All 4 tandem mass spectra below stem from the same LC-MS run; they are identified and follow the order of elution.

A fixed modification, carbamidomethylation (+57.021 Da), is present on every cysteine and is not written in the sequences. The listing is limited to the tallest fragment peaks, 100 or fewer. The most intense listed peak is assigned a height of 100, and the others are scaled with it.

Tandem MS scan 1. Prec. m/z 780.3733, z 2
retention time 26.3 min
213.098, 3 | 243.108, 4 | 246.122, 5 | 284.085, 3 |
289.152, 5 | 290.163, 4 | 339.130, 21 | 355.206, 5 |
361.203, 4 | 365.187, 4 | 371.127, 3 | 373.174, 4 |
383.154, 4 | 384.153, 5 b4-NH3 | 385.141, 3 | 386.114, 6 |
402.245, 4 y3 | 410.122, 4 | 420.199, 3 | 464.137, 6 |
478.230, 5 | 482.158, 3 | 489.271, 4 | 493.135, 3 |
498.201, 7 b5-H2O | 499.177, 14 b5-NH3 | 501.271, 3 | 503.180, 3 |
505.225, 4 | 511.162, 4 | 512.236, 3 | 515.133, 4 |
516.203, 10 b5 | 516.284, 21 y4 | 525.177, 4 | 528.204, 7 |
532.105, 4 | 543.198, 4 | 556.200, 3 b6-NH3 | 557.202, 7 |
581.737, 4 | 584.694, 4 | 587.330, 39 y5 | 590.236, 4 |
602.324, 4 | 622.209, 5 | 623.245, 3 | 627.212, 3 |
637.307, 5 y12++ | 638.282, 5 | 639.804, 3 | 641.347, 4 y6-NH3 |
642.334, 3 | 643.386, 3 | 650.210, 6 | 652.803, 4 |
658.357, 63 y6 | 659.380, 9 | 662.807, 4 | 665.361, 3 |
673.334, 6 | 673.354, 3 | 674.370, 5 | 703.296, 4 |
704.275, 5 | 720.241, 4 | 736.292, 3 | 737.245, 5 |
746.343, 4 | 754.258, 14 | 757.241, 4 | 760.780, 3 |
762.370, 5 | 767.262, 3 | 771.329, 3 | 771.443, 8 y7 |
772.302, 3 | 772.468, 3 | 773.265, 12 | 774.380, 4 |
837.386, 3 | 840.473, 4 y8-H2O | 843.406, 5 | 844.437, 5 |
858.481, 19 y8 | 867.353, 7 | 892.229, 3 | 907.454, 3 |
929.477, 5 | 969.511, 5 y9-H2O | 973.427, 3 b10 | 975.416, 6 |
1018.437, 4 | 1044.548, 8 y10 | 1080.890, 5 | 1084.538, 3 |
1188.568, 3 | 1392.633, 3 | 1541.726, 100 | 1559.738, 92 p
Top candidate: QSANDGESLAANLNR
Conf.: near certain
Molecular formula: C61H102N22O26; Calculated monoisotopic mass: 1558.7336 Da; Matched intensity: 40%

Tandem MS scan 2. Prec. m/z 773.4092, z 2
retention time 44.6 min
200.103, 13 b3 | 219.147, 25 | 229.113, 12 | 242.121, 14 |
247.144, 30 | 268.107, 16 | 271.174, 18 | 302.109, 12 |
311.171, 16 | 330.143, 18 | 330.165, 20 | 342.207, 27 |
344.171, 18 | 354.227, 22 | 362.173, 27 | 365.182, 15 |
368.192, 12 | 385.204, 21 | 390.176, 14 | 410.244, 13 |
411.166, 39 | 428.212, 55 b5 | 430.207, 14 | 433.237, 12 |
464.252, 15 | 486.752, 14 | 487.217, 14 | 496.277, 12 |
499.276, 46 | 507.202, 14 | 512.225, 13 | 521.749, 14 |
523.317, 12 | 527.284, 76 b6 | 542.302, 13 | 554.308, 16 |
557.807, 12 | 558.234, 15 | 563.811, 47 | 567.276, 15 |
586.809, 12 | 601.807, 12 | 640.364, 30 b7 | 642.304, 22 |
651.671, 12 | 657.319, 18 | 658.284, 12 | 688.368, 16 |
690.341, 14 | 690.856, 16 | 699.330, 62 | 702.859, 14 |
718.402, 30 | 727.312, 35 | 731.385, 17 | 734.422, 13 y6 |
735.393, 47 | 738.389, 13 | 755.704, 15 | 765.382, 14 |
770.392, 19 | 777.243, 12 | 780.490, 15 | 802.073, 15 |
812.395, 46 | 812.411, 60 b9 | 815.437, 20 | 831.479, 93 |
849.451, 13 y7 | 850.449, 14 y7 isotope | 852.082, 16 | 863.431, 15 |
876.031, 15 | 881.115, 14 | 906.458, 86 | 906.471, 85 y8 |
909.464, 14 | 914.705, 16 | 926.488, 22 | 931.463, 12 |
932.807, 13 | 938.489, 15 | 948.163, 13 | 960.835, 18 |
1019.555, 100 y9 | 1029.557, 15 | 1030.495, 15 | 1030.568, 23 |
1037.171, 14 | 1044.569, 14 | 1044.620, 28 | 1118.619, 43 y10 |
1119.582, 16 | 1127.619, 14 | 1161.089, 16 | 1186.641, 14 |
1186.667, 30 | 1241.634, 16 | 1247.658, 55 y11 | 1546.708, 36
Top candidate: AAGVEVLGDVELFAR
Conf.: very likely
Molecular formula: C69H112N18O22; Calculated monoisotopic mass: 1544.8199 Da; Matched intensity: 23%

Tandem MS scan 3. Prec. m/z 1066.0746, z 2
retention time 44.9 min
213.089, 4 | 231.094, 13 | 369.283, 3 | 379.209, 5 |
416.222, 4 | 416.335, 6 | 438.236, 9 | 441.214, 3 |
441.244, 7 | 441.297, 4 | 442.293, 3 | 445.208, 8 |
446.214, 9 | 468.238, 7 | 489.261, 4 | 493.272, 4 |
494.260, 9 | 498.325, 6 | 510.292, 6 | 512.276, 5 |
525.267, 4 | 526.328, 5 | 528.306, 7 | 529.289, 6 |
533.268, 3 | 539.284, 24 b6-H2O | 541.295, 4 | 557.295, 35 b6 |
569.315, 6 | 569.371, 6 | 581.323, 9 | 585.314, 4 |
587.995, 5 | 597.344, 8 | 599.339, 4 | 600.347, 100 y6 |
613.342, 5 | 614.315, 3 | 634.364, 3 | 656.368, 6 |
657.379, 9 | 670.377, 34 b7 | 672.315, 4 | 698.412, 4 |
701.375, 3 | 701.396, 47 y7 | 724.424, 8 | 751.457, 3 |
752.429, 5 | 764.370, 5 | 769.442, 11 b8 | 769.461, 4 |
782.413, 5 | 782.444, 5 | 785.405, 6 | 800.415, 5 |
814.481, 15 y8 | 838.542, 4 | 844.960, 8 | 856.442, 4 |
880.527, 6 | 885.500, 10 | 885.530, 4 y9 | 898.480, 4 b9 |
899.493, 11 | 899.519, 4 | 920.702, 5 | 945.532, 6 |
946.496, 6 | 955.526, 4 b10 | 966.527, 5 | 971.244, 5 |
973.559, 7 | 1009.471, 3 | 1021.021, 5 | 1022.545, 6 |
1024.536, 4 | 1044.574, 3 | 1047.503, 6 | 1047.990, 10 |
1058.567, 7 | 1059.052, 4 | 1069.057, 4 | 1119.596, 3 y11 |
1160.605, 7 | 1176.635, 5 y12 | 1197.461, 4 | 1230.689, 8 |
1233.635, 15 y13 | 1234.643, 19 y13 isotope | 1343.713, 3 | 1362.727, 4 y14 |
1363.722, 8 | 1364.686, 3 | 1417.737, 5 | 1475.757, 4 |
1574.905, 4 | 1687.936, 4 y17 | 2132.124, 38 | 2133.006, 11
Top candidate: AATEALLVEGGFSALTPSAIGR
Conf.: near certain
Molecular formula: C94H155N25O31; Calculated monoisotopic mass: 2130.1321 Da; Matched intensity: 40%

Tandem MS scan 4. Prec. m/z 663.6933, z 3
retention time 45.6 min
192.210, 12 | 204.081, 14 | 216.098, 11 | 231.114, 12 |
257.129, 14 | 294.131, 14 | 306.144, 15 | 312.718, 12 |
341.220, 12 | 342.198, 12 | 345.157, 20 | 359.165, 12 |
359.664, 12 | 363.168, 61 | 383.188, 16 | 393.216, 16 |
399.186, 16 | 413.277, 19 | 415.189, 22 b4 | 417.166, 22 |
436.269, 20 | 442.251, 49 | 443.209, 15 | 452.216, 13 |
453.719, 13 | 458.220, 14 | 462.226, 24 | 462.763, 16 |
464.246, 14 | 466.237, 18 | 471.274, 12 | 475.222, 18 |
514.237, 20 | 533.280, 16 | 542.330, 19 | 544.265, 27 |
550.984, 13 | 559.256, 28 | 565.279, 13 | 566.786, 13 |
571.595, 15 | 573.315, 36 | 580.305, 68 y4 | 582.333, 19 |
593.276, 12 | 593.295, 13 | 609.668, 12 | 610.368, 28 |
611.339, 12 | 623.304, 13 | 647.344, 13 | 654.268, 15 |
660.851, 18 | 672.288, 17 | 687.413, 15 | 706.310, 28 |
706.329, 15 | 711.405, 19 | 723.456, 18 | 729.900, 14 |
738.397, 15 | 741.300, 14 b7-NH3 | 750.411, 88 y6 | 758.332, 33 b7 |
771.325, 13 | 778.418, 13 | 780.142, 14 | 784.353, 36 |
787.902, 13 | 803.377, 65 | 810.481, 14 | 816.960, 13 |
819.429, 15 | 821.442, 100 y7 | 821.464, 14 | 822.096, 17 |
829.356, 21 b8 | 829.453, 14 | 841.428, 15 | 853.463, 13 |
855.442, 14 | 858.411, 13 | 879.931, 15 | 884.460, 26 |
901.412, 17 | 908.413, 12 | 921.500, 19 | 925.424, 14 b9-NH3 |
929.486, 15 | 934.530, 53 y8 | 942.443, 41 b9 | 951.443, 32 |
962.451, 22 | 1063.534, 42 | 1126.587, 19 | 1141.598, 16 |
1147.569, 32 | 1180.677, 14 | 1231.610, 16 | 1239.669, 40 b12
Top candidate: VAEDTQNALLLAGLYIER
Conf.: very likely
Molecular formula: C88H145N23O29; Calculated monoisotopic mass: 1988.0579 Da; Matched intensity: 23%

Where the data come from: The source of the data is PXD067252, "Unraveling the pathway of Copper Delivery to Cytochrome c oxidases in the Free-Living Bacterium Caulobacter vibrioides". Derived from Caulobacter vibrioides NA1000. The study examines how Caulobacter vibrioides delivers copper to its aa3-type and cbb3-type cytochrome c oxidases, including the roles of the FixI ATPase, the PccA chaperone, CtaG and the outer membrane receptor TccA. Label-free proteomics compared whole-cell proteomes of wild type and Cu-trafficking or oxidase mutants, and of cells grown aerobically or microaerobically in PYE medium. Experimental condition: strain: NA1000; material: whole cells. The proteins underwent trypsin digestion. The data come from timsTOF Pro.